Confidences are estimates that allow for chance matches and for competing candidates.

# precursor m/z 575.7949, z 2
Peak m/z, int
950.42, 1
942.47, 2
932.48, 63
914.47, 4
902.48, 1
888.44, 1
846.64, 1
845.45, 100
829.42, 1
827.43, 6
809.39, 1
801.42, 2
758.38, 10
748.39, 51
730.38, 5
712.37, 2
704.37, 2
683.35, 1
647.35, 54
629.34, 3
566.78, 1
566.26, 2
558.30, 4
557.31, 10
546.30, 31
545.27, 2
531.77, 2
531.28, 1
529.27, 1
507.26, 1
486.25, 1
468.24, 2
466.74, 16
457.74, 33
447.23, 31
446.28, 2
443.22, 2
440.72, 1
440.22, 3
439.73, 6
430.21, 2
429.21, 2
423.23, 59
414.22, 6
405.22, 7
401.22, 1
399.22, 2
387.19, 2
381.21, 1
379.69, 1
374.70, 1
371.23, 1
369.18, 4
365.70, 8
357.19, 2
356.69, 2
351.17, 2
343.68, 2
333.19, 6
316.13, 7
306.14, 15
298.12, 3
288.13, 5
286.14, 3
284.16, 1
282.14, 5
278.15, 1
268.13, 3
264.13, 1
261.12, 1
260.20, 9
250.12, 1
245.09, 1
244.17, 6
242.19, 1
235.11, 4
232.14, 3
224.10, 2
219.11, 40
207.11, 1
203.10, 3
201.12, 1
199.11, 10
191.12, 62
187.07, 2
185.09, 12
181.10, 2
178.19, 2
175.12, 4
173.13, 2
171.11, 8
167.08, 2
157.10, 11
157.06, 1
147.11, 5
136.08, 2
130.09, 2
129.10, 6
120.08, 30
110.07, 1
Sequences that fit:
  AFSPTTVNTGR (prob. 99%)
Elemental formula: C49H79N15O17
Mass error: -2.2 ppm
Bond coverage: 9 of 10
From protein: Protein transport protein Sec61 subunit alpha isoform 1 (SEC61A1, P61619)
Organism: Homo sapiens
Precursor neutral mass: 1149.575 Da
Order not fixed by the main ion series: A1-F2
Fragment assignments:
imm F: 120.08
internal SP-CO: 157.10
internal SP-H2O: 167.08
internal PT-CO: 171.11
internal TV-CO: 173.13
y(1): 175.12
internal PT-H2O: 181.10
internal SP: 185.09
a(2): 191.12
internal PT: 199.11
internal TV: 201.12
internal TT: 203.10
internal FS-CO: 207.11
b(2): 219.11
y(2): 232.14
internal FS: 235.11
internal SPT-H2O: 268.13
a(3): 278.15
internal SPT: 286.14
b(3)-H2O: 288.13
b(3): 306.14
y(3): 333.19
y(7)-H2O++: 365.70
y(7)++: 374.70
internal SPTT: 387.19
internal PTTV: 399.22
y(8)-H2O++: 414.22
y(8)++: 423.23
y(4)-NH3: 430.21
y(4): 447.23
y(9)-H2O++: 457.74
y(9)++: 466.74
y(5)-NH3: 529.27
y(5): 546.30
y(6)-H2O: 629.34
y(6): 647.35
y(7)-H2O: 730.38
y(7): 748.39
y(8)-H2O: 827.43
y(8): 845.45
y(9)-H2O: 914.47
y(9): 932.48

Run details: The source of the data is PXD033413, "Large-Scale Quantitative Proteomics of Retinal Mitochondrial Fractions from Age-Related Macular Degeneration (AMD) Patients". Taxonomy: Homo sapiens. Conditions of this sample: material: retinal pigment epithelium, organelle-enriched fraction; clinical group: early AMD (Minnesota Grading System stage 2). Digested with trypsin. Instrument of acquisition: Orbitrap Fusion Lumos.